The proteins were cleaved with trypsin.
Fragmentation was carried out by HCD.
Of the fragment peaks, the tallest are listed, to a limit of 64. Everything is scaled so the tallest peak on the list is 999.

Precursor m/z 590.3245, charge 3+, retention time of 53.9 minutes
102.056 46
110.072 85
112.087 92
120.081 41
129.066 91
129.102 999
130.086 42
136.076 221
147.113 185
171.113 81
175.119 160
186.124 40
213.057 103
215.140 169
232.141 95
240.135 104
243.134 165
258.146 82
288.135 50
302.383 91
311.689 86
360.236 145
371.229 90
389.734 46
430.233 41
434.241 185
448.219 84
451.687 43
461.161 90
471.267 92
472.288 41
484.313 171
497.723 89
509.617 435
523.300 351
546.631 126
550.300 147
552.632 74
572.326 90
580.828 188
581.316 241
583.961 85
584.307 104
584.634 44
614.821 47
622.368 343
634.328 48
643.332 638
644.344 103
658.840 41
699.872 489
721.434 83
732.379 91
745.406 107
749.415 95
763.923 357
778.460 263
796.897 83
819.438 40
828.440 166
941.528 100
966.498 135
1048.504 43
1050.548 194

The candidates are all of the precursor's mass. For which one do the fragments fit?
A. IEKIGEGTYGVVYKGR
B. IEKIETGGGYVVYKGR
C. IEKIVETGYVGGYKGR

Answer: A, IEKIGEGTYGVVYKGR.

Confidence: confident, 99%
Peak labels: 643.332: y12++; 699.872: y13++; 509.617: y14+++; 763.923: y14++; 523.300: y4+; 622.368: y5+; 778.460: y7+; 136.076: imm Y; 484.313: b4+; 215.140: a2+; 828.440: b8+; 243.134: b2+; 175.119: y1+; 550.300: y10++; 360.236: y3+; 240.135: int. EK-H2O; 941.528: y8+; 232.141: y2+; 471.267: y8++; 112.087: imm R-NH3; 371.229: b3+; 311.689: y5++; 721.434: y6+; 258.146: int. EK; 171.113: int. IG; 552.632: y15+++; 634.328: y12-H2O++; 614.821: y11++; 389.734: y7++; 102.056: imm E; 819.438: y15-H2O++; 186.124: int. KG